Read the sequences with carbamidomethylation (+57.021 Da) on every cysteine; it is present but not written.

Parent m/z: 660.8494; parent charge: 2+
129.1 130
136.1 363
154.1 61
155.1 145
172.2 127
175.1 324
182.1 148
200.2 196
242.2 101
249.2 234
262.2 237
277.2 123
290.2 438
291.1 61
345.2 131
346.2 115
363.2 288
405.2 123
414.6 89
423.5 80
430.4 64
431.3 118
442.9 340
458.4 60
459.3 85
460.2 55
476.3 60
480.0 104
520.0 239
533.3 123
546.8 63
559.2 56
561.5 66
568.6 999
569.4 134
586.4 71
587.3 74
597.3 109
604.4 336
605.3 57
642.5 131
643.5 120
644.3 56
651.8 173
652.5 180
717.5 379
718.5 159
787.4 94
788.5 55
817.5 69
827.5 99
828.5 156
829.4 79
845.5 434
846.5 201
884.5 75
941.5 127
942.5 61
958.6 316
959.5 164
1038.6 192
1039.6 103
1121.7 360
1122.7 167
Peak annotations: 136.1 is immonium Y, 172.2 is a2, 175.1 is y1, 182.1 is b2-H2O, 200.2 is b2, 290.2 is y2, 345.2 is b3-H2O, 363.2 is b3, 405.2 is y3, 423.5 is y7++, 458.4 is b4-H2O, 459.3 is b4-NH3, 476.3 is b4, 480.0 is y8++, 533.3 is y4, 561.5 is y9++, 604.4 is y5, 605.3 is y5 iso1, 651.8 is parent-H2O++, 717.5 is y6, 718.5 is y6 iso1, 788.5 is b7, 827.5 is y7-H2O, 845.5 is y7, 846.5 is y7 iso1, 941.5 is y8-NH3, 942.5 is y8-NH3 iso1, 958.6 is y8, 959.5 is y8 iso1, 1121.7 is y9, 1122.7 is y9 iso1
Ranked matches:
1. QAYIQLAKDDR, probability 99%
PTMs: none
Molecular formula: C57H93N17O19
Calculated mass: 1319.6834 Da
Precursor mass error: +0.7 ppm
Intensity explained: 54%
From protein: Transcription factor A, mitochondrial (Tfam, P40630)
Location: 197-207
Observed mass: 1319.684 Da

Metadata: Organism: Mus musculus. Digestion protease: trypsin. Fragments were measured at unit resolution, so match them within 0.5 m/z.